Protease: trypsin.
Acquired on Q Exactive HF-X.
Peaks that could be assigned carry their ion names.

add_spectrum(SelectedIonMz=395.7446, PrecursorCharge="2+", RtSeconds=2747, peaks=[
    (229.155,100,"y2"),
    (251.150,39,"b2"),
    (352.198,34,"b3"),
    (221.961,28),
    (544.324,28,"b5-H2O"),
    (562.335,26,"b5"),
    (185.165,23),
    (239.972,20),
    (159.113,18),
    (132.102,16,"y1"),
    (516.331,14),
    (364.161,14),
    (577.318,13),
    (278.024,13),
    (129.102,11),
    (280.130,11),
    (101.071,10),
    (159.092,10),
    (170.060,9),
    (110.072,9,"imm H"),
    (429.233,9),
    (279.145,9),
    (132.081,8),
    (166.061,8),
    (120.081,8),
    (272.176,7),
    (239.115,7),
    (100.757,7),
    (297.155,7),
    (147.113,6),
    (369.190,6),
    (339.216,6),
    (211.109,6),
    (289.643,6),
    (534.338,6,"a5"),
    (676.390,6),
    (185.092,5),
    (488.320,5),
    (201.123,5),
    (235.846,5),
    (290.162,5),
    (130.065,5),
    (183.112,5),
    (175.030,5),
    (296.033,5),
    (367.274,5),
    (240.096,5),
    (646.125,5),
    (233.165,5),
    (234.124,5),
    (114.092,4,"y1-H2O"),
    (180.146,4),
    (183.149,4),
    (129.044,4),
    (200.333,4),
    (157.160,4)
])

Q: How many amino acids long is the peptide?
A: 7 residues in total.

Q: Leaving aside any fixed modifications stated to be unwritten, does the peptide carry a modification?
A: None.

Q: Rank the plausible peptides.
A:
  LHTPLPL: 85%

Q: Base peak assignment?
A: Ion: y2. m/z: 229.155. Corresponds to the last 2 residues (PL), charge 1+.